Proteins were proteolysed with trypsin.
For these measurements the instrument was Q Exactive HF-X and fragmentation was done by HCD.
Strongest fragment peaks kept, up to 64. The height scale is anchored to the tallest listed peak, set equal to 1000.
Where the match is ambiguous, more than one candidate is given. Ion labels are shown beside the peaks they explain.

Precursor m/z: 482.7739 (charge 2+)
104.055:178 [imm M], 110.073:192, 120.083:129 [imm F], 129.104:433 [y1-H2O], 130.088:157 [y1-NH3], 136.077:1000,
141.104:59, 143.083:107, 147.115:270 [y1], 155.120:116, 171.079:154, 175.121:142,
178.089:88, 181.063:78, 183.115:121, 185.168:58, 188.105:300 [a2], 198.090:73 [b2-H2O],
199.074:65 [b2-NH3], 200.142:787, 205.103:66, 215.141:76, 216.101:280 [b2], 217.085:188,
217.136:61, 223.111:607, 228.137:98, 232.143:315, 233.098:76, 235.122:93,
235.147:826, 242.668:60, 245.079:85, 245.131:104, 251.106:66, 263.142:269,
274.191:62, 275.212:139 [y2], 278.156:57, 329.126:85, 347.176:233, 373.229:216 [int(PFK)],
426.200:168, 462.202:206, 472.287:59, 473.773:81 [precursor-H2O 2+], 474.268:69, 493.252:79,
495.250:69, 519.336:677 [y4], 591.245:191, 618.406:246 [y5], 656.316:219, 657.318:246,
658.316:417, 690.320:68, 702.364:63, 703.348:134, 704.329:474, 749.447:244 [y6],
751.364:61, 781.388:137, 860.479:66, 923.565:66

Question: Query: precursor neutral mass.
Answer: By the relation M = (m/z − 1.00728) × 2, M is 963.533 Da.

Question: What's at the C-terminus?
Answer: K, that is, lysine.

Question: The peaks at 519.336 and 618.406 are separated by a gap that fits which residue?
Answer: The spacing of 99.070 matches valine (V), whose residue mass is 99.068.

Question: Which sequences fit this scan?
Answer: NTMVPFKK
P(correct): 99%